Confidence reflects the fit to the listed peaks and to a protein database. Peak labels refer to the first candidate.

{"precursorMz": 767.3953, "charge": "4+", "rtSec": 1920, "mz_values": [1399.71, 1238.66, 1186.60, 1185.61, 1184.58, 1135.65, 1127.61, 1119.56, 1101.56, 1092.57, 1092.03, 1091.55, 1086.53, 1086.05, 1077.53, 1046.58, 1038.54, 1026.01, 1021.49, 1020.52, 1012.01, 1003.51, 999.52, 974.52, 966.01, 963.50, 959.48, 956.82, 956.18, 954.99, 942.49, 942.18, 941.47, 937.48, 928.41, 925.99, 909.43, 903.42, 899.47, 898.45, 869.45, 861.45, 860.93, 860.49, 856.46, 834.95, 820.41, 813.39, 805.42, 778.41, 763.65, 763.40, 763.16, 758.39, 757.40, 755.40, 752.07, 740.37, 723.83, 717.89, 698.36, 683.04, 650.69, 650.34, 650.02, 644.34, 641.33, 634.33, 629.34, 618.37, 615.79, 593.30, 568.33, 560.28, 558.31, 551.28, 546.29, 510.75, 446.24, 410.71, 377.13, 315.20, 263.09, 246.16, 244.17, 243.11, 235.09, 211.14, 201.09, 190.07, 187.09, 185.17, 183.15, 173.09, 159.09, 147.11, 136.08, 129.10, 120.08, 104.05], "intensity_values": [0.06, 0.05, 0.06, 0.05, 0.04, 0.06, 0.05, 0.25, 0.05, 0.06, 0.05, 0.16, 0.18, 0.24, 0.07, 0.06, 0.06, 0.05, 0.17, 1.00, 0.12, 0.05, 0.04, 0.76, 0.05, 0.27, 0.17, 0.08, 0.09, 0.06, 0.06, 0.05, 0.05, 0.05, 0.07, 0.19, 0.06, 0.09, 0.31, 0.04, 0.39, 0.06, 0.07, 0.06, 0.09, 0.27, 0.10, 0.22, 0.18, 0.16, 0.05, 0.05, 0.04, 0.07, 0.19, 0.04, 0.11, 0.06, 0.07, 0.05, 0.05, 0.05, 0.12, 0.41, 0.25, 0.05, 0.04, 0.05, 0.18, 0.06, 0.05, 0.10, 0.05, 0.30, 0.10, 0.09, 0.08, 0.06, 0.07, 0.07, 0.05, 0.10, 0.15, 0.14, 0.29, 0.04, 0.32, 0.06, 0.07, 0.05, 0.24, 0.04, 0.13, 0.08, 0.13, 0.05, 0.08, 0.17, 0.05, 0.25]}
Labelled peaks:
ion	m/z
y2 +AR	246.16
y4 +AE	446.24
y5 +F	593.30
y7 +YG	813.39
y8 +D	928.41
y12^2	698.36
y14^2 +TL	805.42
y15^2 +Q	869.45
y16^2 +L	925.99
y17^2 +P	974.52
y17^3	650.02
y18^3 +V	683.04
y24^3	956.18
b2 +AE	201.09
b8^2	510.75
b9 +V	1119.56
b9^2	560.28
b19^2	1127.61
b19^3	752.07
y15-17^2	860.93
y17-17^2	966.01
b9-18	1101.56
b9-18^2	551.28
a2	173.09
immonium F	120.08
immonium Y	136.08
immonium W	159.09
Best match: AEWYREGKVPLQTLRTPIDYGFAEAR
Certainty: fairly confident
Other candidates: -
Cleavages seen: 12 of 25; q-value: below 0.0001; Protein: Small ribosomal subunit protein uS3 (rpsC, B2UMT3); Protein positions: 167-192; Protein's organism: Akkermansia muciniphila
Another precursor seems to contribute: MMNQELRPETLCVQAGWAPK (3+, m/z 768.04): y1 147.11, y2 244.17, b2 263.09, y3 315.20, b3 377.13, y5 558.31, y6 629.34, y7 757.40, y8 856.46, b7 903.42, y9 959.48, y13 1399.71

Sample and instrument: The analysed material came from Akkermansia muciniphila ATCC BAA-835. Experimental condition: strain: MucT (ATCC BAA-835); material: cells; medium: basal medium; treatment: vehicle control; time: 21 h. The proteins underwent trypsin digestion. Setup: Orbitrap Exploris 480, HCD.